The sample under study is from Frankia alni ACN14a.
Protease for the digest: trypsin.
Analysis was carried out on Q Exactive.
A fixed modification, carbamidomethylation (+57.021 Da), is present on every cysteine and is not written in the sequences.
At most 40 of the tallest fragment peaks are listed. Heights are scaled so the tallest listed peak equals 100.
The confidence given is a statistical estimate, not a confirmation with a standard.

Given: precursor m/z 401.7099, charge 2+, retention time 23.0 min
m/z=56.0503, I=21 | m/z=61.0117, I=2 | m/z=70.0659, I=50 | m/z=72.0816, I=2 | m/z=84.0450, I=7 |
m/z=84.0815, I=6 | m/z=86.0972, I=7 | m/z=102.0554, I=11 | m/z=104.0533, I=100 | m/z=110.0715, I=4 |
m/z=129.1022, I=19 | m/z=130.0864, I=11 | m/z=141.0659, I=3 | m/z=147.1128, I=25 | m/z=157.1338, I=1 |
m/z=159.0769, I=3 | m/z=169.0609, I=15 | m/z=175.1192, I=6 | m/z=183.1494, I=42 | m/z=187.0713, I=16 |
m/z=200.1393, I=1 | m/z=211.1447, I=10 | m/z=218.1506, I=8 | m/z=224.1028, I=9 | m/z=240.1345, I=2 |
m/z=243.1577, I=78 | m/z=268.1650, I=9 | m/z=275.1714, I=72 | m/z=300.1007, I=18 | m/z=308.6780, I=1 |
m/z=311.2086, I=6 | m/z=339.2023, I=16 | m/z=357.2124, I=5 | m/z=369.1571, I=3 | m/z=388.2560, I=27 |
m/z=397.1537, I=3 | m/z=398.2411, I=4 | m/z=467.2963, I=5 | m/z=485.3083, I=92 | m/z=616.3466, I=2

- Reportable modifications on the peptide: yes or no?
  None.

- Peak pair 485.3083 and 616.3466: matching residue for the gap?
  The distance between the peaks is 131.0383, which fits the residue mass of methionine (M), 131.0405.

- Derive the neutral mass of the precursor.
  It comes to 801.405 Da, via (m/z − 1.00728) × 2.

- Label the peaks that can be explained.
  147.1128 -> y1 | 218.1506 -> y2 | 275.1714 -> y3 | 388.2560 -> y4 | 485.3083 -> y5 | 243.1577 -> y5++ | 616.3466 -> y6 | 308.6780 -> y6++ | 187.0713 -> b2 | 129.1022 -> y1-H2O | 130.0864 -> y1-NH3 | 200.1393 -> y2-H2O | 169.0609 -> b2-H2O | 300.1007 -> b3-H2O | 397.1537 -> b4-H2O | 102.0554 -> a1 | 159.0769 -> a2 | 183.1494 -> internal PI-CO | 211.1447 -> internal PI | 268.1650 -> internal PIG | 339.2023 -> internal PIGA | 70.0659 -> immonium P | 84.0450 -> immonium E-H2O | 84.0815 -> immonium K-NH3 | 86.0972 -> immonium L/I | 104.0533 -> immonium M

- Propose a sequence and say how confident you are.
  EGMPIGAK
Match confidence: 99%

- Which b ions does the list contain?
  b2.

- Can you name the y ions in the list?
  y1, y2, y3, y4, y5 and y6.

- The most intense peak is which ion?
  You are looking at immonium M at m/z 104.0533, which corresponds to the immonium ion of methionine.

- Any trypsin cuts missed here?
  None present.